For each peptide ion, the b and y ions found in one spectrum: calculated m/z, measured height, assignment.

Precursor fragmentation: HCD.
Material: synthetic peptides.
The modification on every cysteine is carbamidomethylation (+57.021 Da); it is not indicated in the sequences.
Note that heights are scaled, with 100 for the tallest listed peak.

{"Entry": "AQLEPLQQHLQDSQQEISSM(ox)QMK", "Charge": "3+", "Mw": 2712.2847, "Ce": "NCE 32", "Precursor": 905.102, "peaks": [[147.113, 4, "y1+"], [200.103, 100, "b2+"], [278.153, 6, "y2+"], [313.187, 29, "b3+"], [406.212, 5, "y3+"], [442.230, 8, "b4+"], [553.247, 6, "y4+"], [640.279, 8, "y5+"], [727.311, 21, "y6+"], [780.425, 1, "b7+"], [840.395, 11, "y7+"], [903.411, 2, "y15++"], [967.441, 1, "y16++"], [969.438, 9, "y8+"], [1088.012, 1, "y18++"], [1097.497, 5, "y9+"], [1136.538, 21, "y19++"], [1201.060, 2, "y20++"], [1257.602, 4, "y21++"], [1312.587, 4, "y11+"], [1427.614, 3, "y12+"], [1555.673, 3, "y13+"], [1668.757, 3, "y14+"]]}

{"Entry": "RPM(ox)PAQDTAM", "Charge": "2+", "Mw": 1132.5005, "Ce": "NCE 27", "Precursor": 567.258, "peaks": [[150.058, 87, "y1+"], [221.095, 55, "y2+"], [254.161, 21, "b2+"], [285.147, 11, "b5++"], [349.176, 18, "b6++"], [401.197, 22, "b3+"], [406.690, 26, "b7++"], [457.213, 100, "b8++"], [492.732, 30, "b9++"], [569.286, 39, "b5+"], [697.345, 53, "b6+"], [812.372, 70, "b7+"], [913.420, 100, "b8+"], [984.457, 95, "b9+"]]}

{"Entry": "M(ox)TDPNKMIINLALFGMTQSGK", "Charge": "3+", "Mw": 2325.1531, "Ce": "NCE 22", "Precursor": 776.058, "peaks": [[147.113, 20, "y1+"], [204.134, 13, "y2+"], [291.166, 25, "y3+"], [419.225, 17, "y4+"], [520.266, 28, "y10++"], [520.273, 28, "y5+"], [530.762, 20, "b9++"], [587.783, 38, "b10++"], [644.325, 80, "b11++"], [651.313, 23, "y6+"], [679.844, 96, "b12++"], [708.334, 88, "y7+"], [736.386, 49, "b13++"], [809.920, 21, "b14++"], [812.433, 14, "y15++"], [838.431, 29, "b15++"], [855.403, 100, "y8+"], [947.432, 20, "b8+"], [968.487, 62, "y9+"], [1018.504, 13, "b18++"], [1039.524, 46, "y10+"], [1039.542, 46, "y19++"]]}

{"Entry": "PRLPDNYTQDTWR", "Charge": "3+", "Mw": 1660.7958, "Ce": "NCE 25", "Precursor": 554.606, "peaks": [[175.119, 6, "y1+"], [231.627, 1, "y3++"], [254.161, 6, "b2+"], [290.166, 7, "b5++"], [347.188, 22, "b6++"], [353.169, 8, "y5++"], [361.198, 7, "y2+"], [367.245, 6, "b3+"], [403.693, 19, "y6++"], [428.719, 27, "b7++"], [462.246, 23, "y3+"], [479.243, 27, "b8++"], [485.225, 5, "y7++"], [542.246, 1, "y8++"], [543.272, 34, "b9++"], [577.273, 65, "y4+"], [579.325, 19, "b5+"], [600.786, 7, "b10++"], [648.286, 2, "y10++"], [651.310, 2, "b11++"], [693.368, 71, "b6+"], [704.828, 2, "y11++"], [705.331, 100, "y5+"], [782.879, 1, "y12++"], [806.379, 74, "y6+"], [856.431, 36, "b7+"], [957.479, 7, "b8+"], [969.442, 6, "y7+"], [1083.485, 1, "y8+"]]}

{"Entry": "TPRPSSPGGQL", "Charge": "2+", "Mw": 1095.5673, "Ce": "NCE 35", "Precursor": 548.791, "peaks": [[132.102, 12, "y1+"], [199.108, 2, "b2+"], [260.160, 5, "y2+"], [313.666, 2, "b6++"], [317.182, 2, "y3+"], [355.209, 15, "b3+"], [362.193, 3, "b7++"], [374.203, 1, "y4+"], [390.704, 16, "b8++"], [419.214, 14, "b9++"], [452.262, 1, "b4+"], [471.256, 19, "y5+"], [483.244, 7, "b10++"], [498.267, 1, "y10++"], [539.294, 9, "b5+"], [558.288, 2, "y6+"], [626.326, 100, "b6+"], [723.378, 1, "b7+"], [742.373, 2, "y8+"], [780.400, 42, "b8+"], [837.421, 56, "b9+"], [898.474, 2, "y9+"], [965.480, 22, "b10+"], [995.527, 1, "y10+"]]}

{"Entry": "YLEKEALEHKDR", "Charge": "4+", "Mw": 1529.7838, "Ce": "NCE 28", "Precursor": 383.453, "peaks": [[175.119, 16, "y1+"], [209.624, 2, "y3++"], [266.480, 1, "y6+++"], [277.155, 6, "b2+"], [278.154, 41, "y4++"], [290.146, 10, "y2+"], [332.171, 1, "b5++"], [342.675, 8, "y5++"], [367.690, 1, "b6++"], [371.857, 1, "b9+++"], [375.872, 14, "y9+++"], [399.217, 19, "y6++"], [406.197, 1, "b3+"], [418.241, 22, "y3+"], [418.886, 20, "y10+++"], [434.735, 33, "y7++"], [456.581, 100, "y11+++"], [499.257, 31, "y8++"], [555.300, 14, "y4+"], [563.304, 39, "y9++"], [627.826, 17, "y10++"], [663.335, 1, "b5+"], [684.342, 6, "y5+"], [734.372, 1, "b6+"], [797.426, 3, "y6+"], [847.456, 1, "b7+"], [868.464, 4, "y7+"], [997.506, 2, "y8+"]]}

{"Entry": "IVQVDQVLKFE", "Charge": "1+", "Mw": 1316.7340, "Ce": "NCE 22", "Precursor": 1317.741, "peaks": [[341.218, 6, "b3+"], [423.224, 4, "y3+"], [536.308, 7, "y4+"], [555.314, 13, "b5+"], [683.372, 24, "b6+"], [763.435, 20, "y6+"], [782.441, 86, "b7+"], [878.462, 10, "y7+"], [895.525, 71, "b8+"], [1023.620, 34, "b9+"], [1105.589, 7, "y9+"], [1170.688, 100, "b10+"]]}

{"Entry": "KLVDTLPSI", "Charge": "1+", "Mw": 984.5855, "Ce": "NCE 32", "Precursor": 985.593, "peaks": [[219.134, 2, "y2+"], [242.186, 8, "b2+"], [316.187, 35, "y3+"], [341.255, 19, "b3+"], [456.282, 34, "b4+"], [557.329, 21, "b5+"], [670.413, 100, "b6+"], [767.466, 4, "b7+"], [854.498, 3, "b8+"]]}

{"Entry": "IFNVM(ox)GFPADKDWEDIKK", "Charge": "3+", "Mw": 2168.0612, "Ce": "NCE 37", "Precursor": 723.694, "peaks": [[147.113, 40, "y1+"], [261.160, 85, "b2+"], [275.208, 79, "y2+"], [375.203, 55, "b3+"], [388.292, 45, "y3+"], [474.271, 8, "b4+"], [503.319, 25, "y4+"], [531.285, 3, "y8++"], [588.798, 4, "y9++"], [621.307, 3, "b5+"], [624.317, 5, "y10++"], [632.361, 18, "y5+"], [672.843, 76, "y11++"], [746.378, 8, "y12++"], [769.361, 4, "b13++"], [774.888, 15, "y13++"], [818.441, 50, "y6+"], [848.406, 15, "y14++"], [897.940, 5, "y15++"], [933.468, 33, "y7+"], [954.962, 6, "y16++"], [1061.563, 27, "y8+"], [1176.589, 15, "y9+"], [1247.627, 15, "y10+"], [1344.679, 100, "y11+"], [1491.748, 5, "y12+"], [1548.769, 12, "y13+"]]}